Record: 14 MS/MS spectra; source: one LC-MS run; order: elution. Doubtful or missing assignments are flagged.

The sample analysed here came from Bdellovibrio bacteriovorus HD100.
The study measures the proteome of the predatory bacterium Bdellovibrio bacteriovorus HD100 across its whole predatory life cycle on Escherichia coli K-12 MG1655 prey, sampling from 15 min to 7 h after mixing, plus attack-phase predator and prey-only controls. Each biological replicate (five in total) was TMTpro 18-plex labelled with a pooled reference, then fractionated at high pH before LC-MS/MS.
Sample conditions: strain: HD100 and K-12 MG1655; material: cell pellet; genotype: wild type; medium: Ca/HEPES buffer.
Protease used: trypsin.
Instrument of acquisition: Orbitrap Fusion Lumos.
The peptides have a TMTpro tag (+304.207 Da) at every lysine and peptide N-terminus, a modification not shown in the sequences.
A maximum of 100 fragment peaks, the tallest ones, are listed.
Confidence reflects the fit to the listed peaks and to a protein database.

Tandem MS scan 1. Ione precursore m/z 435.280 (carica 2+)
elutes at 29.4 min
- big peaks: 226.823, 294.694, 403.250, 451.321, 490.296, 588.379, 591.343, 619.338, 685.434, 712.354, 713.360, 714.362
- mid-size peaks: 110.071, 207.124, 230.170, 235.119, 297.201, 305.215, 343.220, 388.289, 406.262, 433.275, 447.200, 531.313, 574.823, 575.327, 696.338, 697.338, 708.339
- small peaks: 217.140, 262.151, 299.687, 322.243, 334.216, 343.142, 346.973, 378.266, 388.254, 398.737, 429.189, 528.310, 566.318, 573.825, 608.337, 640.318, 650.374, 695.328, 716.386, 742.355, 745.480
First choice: unknown
Observed mass: 868.545 Da

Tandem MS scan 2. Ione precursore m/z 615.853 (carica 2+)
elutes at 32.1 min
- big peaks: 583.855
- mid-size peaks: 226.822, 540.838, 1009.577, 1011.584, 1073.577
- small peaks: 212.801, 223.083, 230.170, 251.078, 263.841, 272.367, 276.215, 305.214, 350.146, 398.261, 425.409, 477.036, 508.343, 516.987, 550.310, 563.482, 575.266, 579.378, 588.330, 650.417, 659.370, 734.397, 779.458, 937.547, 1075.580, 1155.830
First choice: not identified
Observed mass: 1229.691 Da

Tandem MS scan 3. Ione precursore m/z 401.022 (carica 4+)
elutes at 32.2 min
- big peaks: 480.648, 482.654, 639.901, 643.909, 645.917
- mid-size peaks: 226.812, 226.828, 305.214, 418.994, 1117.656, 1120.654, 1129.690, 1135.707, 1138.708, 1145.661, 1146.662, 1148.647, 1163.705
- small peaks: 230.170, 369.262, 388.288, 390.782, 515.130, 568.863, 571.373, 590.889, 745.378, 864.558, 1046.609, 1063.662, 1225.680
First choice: none found
Observed mass: 1600.059 Da

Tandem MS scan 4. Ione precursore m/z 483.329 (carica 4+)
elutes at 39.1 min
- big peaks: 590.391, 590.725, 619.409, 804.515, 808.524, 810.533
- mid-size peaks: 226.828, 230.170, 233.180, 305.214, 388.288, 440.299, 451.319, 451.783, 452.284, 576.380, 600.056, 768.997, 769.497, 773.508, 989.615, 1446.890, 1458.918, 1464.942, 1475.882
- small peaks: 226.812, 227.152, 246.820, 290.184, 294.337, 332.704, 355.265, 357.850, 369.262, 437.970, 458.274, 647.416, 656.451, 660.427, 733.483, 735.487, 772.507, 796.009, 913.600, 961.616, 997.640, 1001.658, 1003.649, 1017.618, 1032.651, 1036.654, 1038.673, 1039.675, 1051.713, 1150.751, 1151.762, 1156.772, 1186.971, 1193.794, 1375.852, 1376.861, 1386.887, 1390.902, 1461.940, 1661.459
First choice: KAAKPAK (about even)
Observed mass: 1929.287 Da
Fragment matches: {"305.214": "cleaved tag", "369.262": "b1^2+", "437.970": "b4^3+", "440.299": "b3^2+", "451.319": "y1", "619.409": "y3", "656.451": "b4^2+", "1051.713": "y4", "1193.794": "y6"}

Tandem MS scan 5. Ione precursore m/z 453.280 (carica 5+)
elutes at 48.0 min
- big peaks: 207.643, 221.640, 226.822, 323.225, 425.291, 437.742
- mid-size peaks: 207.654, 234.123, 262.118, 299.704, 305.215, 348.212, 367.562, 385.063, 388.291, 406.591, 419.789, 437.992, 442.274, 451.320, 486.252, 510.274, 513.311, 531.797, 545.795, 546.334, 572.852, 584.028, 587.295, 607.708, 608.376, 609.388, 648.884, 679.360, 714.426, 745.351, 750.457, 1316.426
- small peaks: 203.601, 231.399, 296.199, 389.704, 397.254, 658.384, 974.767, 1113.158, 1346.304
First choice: unassigned
Observed mass: 2261.364 Da

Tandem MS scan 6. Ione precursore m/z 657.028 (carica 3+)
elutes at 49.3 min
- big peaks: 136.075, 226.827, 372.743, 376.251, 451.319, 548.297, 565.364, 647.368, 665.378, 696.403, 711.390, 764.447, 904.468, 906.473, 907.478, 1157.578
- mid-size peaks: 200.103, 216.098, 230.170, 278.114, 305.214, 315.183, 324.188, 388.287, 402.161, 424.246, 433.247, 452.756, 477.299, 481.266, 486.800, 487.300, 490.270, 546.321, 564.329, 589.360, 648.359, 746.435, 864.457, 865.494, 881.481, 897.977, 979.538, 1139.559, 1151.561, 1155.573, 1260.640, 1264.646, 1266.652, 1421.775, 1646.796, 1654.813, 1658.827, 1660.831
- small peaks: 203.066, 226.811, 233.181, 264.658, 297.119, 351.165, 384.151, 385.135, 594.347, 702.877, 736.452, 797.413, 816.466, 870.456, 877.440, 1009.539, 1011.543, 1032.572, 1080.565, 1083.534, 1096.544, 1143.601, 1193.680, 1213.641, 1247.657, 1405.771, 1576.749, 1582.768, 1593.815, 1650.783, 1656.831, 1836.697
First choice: AGDPMTLQEKDR (about even)
Observed mass: 1968.062 Da
Fragment matches: {"305.214": "cleaved tag", "376.251": "b1", "481.266": "y5-H2O^2+", "490.270": "y5^2+", "548.297": "b3", "702.877": "y9-NH3^2+", "711.390": "y9^2+", "797.413": "y11^2+", "877.440": "b6", "897.977": "b11^2+", "979.538": "y5", "1193.680": "y7", "1421.775": "y9", "1593.815": "y11"}

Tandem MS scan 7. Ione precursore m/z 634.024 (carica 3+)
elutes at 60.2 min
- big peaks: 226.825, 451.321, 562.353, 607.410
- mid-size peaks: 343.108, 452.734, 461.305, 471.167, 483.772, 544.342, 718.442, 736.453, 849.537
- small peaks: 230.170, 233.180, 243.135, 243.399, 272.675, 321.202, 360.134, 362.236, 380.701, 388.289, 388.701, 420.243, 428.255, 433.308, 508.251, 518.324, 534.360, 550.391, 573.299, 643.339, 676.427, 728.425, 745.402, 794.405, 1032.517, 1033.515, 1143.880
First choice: none found
Observed mass: 1899.050 Da

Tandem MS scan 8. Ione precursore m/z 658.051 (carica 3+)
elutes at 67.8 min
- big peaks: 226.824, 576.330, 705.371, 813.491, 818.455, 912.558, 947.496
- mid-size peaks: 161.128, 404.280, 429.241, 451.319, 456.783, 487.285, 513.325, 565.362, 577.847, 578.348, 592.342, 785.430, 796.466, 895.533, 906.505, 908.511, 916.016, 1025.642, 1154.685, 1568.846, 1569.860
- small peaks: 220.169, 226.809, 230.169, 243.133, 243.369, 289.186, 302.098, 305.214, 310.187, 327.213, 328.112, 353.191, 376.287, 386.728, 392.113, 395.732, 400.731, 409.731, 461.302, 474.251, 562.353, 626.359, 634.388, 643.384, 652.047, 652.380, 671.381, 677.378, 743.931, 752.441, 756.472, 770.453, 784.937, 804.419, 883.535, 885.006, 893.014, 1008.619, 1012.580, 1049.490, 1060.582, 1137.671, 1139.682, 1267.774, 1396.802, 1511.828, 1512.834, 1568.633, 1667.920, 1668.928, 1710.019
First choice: no peptide assigned
Observed mass: 1971.131 Da

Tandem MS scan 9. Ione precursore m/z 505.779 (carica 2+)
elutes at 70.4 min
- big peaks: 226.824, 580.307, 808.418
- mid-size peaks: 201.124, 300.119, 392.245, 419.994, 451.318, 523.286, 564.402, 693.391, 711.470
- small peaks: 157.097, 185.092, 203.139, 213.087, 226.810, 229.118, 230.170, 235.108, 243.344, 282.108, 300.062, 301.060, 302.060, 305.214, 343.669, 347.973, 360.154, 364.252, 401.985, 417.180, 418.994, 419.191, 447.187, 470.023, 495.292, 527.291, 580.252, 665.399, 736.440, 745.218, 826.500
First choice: SMGIDIA (less likely)
Observed mass: 1009.543 Da
Fragment matches: {"201.124": "internal ID-CO", "203.139": "y2", "229.118": "internal ID", "305.214": "cleaved tag", "364.252": "a1", "392.245": "b1", "417.180": "internal MGID", "495.292": "a2", "523.286": "b2", "580.307": "b3", "665.399": "a4", "693.391": "b4", "808.418": "b5"}

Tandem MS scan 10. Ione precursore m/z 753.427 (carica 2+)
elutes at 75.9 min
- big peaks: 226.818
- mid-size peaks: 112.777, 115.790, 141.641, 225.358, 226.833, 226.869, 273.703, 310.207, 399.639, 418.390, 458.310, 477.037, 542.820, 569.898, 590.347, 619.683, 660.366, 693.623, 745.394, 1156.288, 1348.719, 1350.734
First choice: not identified
Observed mass: 1504.839 Da

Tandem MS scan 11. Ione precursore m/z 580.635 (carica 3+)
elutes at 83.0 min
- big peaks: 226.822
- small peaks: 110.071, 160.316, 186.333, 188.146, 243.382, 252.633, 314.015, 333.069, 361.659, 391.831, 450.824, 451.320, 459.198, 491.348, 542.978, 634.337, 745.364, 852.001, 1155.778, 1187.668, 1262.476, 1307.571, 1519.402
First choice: no peptide assigned
Observed mass: 1738.883 Da

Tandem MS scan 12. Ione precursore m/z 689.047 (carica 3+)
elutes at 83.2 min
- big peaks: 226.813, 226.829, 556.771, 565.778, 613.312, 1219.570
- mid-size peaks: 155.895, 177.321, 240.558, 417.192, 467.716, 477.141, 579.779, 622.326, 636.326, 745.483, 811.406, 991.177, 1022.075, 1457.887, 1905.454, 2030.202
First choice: no confident match
Observed mass: 2064.119 Da

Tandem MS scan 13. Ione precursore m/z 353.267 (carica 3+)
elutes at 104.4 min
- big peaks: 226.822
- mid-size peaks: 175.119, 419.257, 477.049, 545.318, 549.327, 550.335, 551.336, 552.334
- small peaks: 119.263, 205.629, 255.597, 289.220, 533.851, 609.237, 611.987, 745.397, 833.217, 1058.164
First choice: none found
Observed mass: 1056.779 Da

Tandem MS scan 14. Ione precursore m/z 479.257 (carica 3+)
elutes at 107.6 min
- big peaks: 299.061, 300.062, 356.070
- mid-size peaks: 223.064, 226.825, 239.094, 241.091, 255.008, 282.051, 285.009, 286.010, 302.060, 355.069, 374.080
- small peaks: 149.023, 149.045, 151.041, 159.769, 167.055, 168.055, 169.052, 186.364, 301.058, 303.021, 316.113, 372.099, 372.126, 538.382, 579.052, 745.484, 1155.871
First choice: no reliable match
Observed mass: 1434.749 Da